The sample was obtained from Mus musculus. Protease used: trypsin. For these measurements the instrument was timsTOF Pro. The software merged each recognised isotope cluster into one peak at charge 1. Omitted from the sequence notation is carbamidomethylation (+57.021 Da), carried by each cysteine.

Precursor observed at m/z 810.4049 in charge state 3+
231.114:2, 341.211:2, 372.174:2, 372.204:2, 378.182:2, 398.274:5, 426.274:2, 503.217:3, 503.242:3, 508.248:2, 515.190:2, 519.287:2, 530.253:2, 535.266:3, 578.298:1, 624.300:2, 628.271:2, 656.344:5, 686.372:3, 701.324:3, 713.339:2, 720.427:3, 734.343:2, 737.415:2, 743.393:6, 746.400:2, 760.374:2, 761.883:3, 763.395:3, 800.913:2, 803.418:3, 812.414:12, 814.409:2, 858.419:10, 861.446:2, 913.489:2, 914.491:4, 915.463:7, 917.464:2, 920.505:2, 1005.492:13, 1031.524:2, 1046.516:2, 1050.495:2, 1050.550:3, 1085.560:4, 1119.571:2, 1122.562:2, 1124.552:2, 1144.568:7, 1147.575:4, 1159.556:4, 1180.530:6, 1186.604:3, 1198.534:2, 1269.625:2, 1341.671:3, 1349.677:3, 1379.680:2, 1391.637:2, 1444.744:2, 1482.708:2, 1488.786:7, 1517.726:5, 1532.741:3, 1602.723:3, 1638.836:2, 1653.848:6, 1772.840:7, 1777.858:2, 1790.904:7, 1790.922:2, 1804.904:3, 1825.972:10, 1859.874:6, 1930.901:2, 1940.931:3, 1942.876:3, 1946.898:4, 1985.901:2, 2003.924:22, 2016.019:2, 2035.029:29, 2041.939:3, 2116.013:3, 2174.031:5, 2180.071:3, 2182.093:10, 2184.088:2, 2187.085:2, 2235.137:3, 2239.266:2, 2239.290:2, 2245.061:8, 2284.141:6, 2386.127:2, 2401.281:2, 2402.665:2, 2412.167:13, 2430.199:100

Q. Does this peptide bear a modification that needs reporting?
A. Yes, modified as follows: oxidation on M13.

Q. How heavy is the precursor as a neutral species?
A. Neutral mass: 2428.193 Da; formula: (m/z − 1.00728) × 3.

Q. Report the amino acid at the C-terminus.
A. Arginine, R.

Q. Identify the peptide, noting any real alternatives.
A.
- IAAGLGSSYSGSM[+15.9949]LLFDGLGGHFR (0.99)

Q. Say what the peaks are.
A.
372.204 y7++
398.274 a5
426.274 b5
503.242 y9++
686.372 y6
743.393 y7
761.883 y14++
858.419 y8
1005.492 y9
1050.495 y20-NH3++
1180.530 b13-H2O
1198.534 b13
1772.840 y16
1859.874 y17
1946.898 y18
1985.901 y19-H2O
2003.924 y19
2174.031 y21
2245.061 y22

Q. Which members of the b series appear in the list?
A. b5 and b13.